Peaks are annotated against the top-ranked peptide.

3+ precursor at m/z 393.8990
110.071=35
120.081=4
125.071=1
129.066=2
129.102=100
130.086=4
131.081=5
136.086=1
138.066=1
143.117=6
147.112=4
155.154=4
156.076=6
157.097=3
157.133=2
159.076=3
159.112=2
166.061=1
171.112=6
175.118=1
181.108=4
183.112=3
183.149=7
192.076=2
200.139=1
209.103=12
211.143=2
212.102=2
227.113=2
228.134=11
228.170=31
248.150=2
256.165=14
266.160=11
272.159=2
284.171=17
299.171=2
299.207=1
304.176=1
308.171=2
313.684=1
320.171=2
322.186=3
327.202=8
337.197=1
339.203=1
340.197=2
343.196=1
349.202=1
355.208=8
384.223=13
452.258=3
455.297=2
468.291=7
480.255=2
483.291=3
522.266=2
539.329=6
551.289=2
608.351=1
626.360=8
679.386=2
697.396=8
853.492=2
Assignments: 110.071: imm(H), 129.066: internal AG, 129.102: a1, 130.086: y1-NH3, 131.081: internal AS-CO, 143.117: internal VA-CO, 147.112: y1, 157.097: b1, 159.076: internal AS, 171.112: internal VA, 181.108: internal AH-CO, 209.103: internal AH, 228.134: internal VAG, 228.170: a2, 256.165: b2, 266.160: y2-H2O, 272.159: internal SAL, 284.171: y2, 299.171: internal AGVA, 299.207: a3, 313.684: y6^2, 322.186: internal LAH, 327.202: b3, 337.197: y3-H2O, 340.197: y7-H2O^2, 343.196: internal ASAL, 349.202: y7^2, 355.208: y3, 384.223: b4, 455.297: a5, 468.291: y4, 483.291: b5, 539.329: y5, 608.351: y6-H2O, 626.360: y6, 679.386: y7-H2O, 697.396: y7, 853.492: y9
Candidates, best first: {"(+57.02)-VVAGVASALAHK": 0.90}
Modified residues: carbamidomethylation on the N-terminus; Chemical formula: C52H90N16O15; Theoretical neutral mass: 1178.6772 Da; Precursor mass error: -1.7 ppm

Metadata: This one is from Rattus norvegicus. Recorded for this sample: method: nanoLC-MS/MS, data-dependent acquisition, label-free. enzyme=trypsin.